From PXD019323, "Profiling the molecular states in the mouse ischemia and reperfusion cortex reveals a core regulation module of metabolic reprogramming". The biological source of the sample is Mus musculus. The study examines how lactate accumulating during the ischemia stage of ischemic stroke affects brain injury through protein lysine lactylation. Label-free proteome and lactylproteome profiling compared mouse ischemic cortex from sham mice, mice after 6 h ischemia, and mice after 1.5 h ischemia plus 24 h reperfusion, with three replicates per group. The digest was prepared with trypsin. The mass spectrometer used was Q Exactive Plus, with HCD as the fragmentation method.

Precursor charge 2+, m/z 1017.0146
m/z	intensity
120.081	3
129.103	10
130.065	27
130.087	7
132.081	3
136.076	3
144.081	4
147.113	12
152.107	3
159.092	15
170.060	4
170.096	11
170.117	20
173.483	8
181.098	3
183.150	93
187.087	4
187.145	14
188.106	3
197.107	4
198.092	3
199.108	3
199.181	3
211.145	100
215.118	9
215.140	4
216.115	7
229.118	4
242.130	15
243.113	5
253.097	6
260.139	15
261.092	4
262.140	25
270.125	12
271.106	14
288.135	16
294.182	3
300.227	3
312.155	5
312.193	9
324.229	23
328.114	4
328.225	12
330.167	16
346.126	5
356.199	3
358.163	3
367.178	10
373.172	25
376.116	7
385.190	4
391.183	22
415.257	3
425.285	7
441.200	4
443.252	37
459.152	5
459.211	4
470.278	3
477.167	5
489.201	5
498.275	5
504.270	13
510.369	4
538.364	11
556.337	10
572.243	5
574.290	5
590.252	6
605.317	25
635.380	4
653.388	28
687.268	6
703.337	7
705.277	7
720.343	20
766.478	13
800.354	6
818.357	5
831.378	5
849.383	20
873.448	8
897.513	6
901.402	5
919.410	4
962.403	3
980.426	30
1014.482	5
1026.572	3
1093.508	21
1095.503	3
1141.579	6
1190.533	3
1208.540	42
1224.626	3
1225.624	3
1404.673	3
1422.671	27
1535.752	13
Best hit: WTPIIK[hydroxyisobutyryl]DIMEDTIEDK
P(correct): 90%
Other candidates: none
Molecular formula: C91H145N19O31S | Precursor error: +3.5 ppm | Explained intensity: 54% | Bonds covered: 14 of 15 | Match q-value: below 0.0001 | Protein: Syntaxin-binding protein 1 (Stxbp1, O08599) | Position in protein: 478-493 | Protein's organism: Mus musculus | Observed mass: 2032.015 Da
Assignments: y1-H2O 129.103, y1-NH3 130.087, y1 147.113, imm W 159.092, a2 260.139, y2 262.140, b2-H2O 270.125, b2 288.135, int. TPI-H2O 294.182, int. DTI-H2O 312.155, int. TPI 312.193, int. PII 324.229, int. EDT-H2O 328.114, int. DTI 330.167, int. EDT 346.126, int. IED 358.163, b3-H2O 367.178, y3-H2O 373.172, int. MED 376.116, b3 385.190, y3 391.183, int. IK[hydroxyisobutyryl]D 443.252, int. EDTI 459.211, a4 470.278, int. MEDT 477.167, int. DIME 489.201, b4 498.275, y4 504.270, int. PIIK[hydroxyisobutyryl] 538.364, int. IIK[hydroxyisobutyryl]D 556.337, int. K[hydroxyisobutyryl]DIM 574.290, y5 605.317, int. PIIK[hydroxyisobutyryl]D 653.388, y6 720.343, int. PIIK[hydroxyisobutyryl]DI 766.478, y7-H2O 831.378, y7 849.383, y14^2+ 873.448, y8 980.426, y9 1093.508, y10-H2O 1190.533, y10 1208.540, y11-H2O 1404.673, y11 1422.671, y12 1535.752